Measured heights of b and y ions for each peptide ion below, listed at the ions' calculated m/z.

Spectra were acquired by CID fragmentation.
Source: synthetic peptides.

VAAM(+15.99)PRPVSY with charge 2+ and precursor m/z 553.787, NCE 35
171.113: 6 b(2)
182.081: 8 y(1)
242.150: 10 b(3)
269.113: 15 y(2)
389.185: 29 b(4)
419.734: 4 b(8)++
433.215: 7 y(7)++
463.250: 49 b(9)++
465.234: 10 y(4)
468.734: 36 y(8)++
504.253: 11 y(9)++
621.336: 2 y(5)
642.339: 11 b(6)
718.388: 100 y(6)
739.392: 2 b(7)
838.460: 20 b(8)
865.424: 12 y(7)
925.492: 10 b(9)
936.461: 21 y(8)
1007.498: 4 y(9)

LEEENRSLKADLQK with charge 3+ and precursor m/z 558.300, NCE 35
243.134: 8 b(2)
372.177: 1 b(3)
388.255: 3 y(3)
429.701: 1 b(7)++
501.219: 2 b(4)
503.282: 3 y(4)
529.819: 1 y(9)++
550.291: 4 b(9)++
574.320: 6 y(5)
585.809: 2 b(10)++
586.841: 4 y(10)++
643.323: 2 b(11)++
651.362: 9 y(11)++
699.865: 1 b(12)++
702.414: 3 y(6)
715.884: 100 y(12)++
763.894: 7 b(13)++
771.363: 3 b(6)
780.405: 11 y(13)++
858.395: 2 b(7)

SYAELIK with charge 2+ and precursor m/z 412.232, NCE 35
147.113: 2 y(1)
251.103: 29 b(2)
251.665: 2 y(4)++
260.197: 2 y(2)
322.140: 4 b(3)
368.716: 3 y(6)++
373.281: 2 y(3)
502.324: 6 y(4)
564.266: 2 b(5)
573.361: 100 y(5)
677.350: 2 b(6)
736.424: 1 y(6)

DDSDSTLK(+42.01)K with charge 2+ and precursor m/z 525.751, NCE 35
231.061: 45 b(2)
266.179: 1 y(4)++
317.218: 38 y(2)
318.093: 22 b(3)
367.208: 1 y(6)++
410.724: 47 y(7)++
430.302: 30 y(3)
433.120: 32 b(4)
452.698: 6 b(8)++
468.238: 18 y(8)++
520.152: 9 b(5)
531.350: 21 y(4)
618.382: 68 y(5)
621.200: 8 b(6)
733.409: 50 y(6)
734.284: 21 b(7)
820.441: 100 y(7)
904.389: 68 b(8)
935.468: 1 y(8)

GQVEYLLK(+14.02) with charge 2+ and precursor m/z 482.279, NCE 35
161.128: 4 y(1)
186.087: 45 b(2)
274.213: 7 y(2)
285.156: 24 b(3)
387.297: 5 y(3)
389.739: 3 y(6)++
414.198: 8 b(4)
453.768: 4 y(7)++
550.360: 14 y(4)
577.262: 3 b(5)
679.403: 60 y(5)
690.346: 5 b(6)
778.471: 100 y(6)
803.430: 9 b(7)

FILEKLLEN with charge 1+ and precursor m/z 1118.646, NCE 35
374.244: 5 b(3)
503.286: 9 b(4)
616.366: 8 y(5)
631.381: 9 b(5)
744.465: 43 b(6)
745.409: 9 y(6)
857.549: 52 b(7)
858.493: 6 y(7)
986.592: 100 b(8)